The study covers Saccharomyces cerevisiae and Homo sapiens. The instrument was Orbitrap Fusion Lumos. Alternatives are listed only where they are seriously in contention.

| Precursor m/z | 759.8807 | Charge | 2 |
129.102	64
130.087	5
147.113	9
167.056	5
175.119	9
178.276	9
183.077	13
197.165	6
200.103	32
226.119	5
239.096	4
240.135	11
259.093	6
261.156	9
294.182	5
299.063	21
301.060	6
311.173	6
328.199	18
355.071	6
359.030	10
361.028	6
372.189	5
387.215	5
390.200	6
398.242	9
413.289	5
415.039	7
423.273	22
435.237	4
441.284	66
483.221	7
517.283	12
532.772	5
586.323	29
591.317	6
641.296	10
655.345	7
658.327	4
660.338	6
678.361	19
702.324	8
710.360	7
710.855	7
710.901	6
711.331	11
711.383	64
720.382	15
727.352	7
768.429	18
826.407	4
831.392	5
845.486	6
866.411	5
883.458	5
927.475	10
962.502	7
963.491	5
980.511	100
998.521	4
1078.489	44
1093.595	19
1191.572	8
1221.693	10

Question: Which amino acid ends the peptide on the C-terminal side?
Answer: Lysine, written K.

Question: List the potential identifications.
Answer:
#1 AQKLPDLS(+79.97)PVENK (confidence 99%)

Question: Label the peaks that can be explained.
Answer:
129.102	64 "y1-H2O"
130.087	5 "y1-NH3"
147.113	9 "y1"
167.056	5 "none"
175.119	9 "none"
178.276	9 "none"
183.077	13 "b2-NH3"
197.165	6 "none"
200.103	32 "b2"
226.119	5 "none"
239.096	4 "none"
240.135	11 "none"
259.093	6 "none"
261.156	9 "y2"
294.182	5 "none"
299.063	21 "none"
301.060	6 "none"
311.173	6 "b3-NH3"
328.199	18 "b3"
355.071	6 "none"
359.030	10 "none"
361.028	6 "none"
372.189	5 "y3-H2O"
387.215	5 "none"
390.200	6 "y3"
398.242	9 "none"
413.289	5 "a4"
415.039	7 "none"
423.273	22 "b4-H2O"
435.237	4 "none"
441.284	66 "b4"
483.221	7 "none"
517.283	12 "none"
532.772	5 "none"
586.323	29 "y5"
591.317	6 "none"
641.296	10 "none"
655.345	7 "y6-H3PO4"
658.327	4 "none"
660.338	6 "y11++"
678.361	19 "none"
702.324	8 "none"
710.360	7 "none"
710.855	7 "none"
710.901	6 "precursor-H3PO4++"
711.331	11 "none"
711.383	64 "none"
720.382	15 "none"
727.352	7 "none"
768.429	18 "y7-H3PO4"
826.407	4 "none"
831.392	5 "none"
845.486	6 "none"
866.411	5 "y7"
883.458	5 "y8-H3PO4"
927.475	10 "none"
962.502	7 "none"
963.491	5 "none"
980.511	100 "y9-H3PO4"
998.521	4 "none"
1078.489	44 "y9"
1093.595	19 "y10-H3PO4"
1191.572	8 "y10"
1221.693	10 "y11-H3PO4"

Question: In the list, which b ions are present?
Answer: b2, b3 and b4.

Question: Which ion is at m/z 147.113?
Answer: m/z: 147.113 | Ion: y1 | Description: the last residue (K), charge 1+

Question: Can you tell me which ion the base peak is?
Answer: The peak at m/z 980.511 comes from y9-H3PO4, that is, the last 9 residues (PDLSPVENK), charge 1+ after loss of phosphoric acid.

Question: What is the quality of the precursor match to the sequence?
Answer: m/z calculated: 759.8818. Resulting error: -1.5 ppm.